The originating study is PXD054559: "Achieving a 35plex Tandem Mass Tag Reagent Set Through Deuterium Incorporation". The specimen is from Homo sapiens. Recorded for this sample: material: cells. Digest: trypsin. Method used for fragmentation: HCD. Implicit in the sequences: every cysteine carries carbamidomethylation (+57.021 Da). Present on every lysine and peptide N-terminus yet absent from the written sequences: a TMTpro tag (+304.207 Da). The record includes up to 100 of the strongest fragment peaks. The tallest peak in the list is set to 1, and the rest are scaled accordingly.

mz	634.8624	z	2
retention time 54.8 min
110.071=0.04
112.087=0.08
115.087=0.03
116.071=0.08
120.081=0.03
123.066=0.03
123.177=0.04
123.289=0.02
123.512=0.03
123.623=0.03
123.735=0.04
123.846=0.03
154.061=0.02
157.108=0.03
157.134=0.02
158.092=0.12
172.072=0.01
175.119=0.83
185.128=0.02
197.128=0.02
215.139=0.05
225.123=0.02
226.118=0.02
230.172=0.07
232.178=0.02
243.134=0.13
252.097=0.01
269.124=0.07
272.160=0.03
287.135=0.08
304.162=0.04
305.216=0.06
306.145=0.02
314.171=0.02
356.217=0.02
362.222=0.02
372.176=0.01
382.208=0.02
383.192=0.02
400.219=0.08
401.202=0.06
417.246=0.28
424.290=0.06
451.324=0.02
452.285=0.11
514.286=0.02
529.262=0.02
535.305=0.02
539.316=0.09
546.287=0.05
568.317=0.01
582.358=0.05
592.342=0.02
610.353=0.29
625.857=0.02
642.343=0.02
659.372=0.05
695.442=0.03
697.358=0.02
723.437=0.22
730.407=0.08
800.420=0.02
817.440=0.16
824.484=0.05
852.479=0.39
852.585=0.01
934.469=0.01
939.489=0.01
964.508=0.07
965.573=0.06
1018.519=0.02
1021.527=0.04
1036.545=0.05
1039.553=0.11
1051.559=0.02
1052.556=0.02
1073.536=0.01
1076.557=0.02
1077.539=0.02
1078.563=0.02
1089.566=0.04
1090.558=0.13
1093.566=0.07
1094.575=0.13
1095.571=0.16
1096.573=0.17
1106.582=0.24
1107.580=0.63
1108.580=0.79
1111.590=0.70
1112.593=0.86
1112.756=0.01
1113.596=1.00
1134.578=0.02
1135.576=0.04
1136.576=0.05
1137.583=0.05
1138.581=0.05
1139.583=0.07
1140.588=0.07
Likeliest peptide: FSALELER (confidence 99%)
Chemical formula: C51[13C]7H94N12[15N]2O17 | Cleavages seen: 7 of 7 | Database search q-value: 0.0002 | Species: Homo sapiens | Observed mass: 1267.710 Da
Assignments: immonium R-NH3 = 112.087, immonium F = 120.081, y1-H2O = 157.108, y1-NH3 = 158.092, y1 = 175.119, int. SAL = 272.160, y2-NH3 = 287.135, y2 = 304.162, intact tag = 305.216, int. ALE = 314.171, int. LEL = 356.217, int. ELE = 372.176, y3-NH3 = 400.219, int. SALE = 401.202, y3 = 417.246, a1 = 424.290, b1 = 452.285, y4-NH3 = 529.262, b2 = 539.316, y4 = 546.287, a3 = 582.358, b3-H2O = 592.342, b3 = 610.353, p-H2O++ = 625.857, y5-NH3 = 642.343, y5 = 659.372, a4 = 695.442, b4 = 723.437, y6 = 730.407, y7-NH3 = 800.420, y7 = 817.440, a5 = 824.484, b5 = 852.479, b6 = 965.573